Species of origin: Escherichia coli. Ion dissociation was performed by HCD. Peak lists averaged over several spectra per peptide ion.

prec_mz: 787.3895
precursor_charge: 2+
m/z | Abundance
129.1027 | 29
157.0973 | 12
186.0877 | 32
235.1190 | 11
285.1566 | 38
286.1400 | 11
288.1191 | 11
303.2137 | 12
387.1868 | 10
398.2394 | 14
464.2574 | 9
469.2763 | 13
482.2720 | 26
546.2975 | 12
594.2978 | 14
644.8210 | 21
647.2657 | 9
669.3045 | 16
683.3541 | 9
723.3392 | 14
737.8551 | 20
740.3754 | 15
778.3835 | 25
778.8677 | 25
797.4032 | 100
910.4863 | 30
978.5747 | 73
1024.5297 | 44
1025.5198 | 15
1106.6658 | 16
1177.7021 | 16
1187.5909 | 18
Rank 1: VGETYNIGGHNERK
P(correct): 0.99
Runners-up: nothing close
PTMs: none
Formula: C66H104N22O23
Theoretical neutral mass: 1572.7645 Da
Explained intensity: 67%
Backbone bonds with an ion: 11 of 13
Residues whose order the peaks leave open: N11-E12, R13-K14
Interpreted peaks: 303.2137 y2; 546.2975 y4; 683.3541 y5; 740.3754 y6; 797.4032 y7; 910.4863 y8; 1024.5297 y9; 1187.5909 y10; 594.2978 y10^2; 644.8210 y11^2; 737.8551 y13^2; 157.0973 b2; 286.1400 b3; 387.1868 b4; 647.2657 b6-NH3; 129.1027 a2; 778.3835 precursor-H2O^2; 778.8677 precursor-NH3^2; 285.1566 int. NIG; 288.1191 int. GET; 1025.5198 y9 13C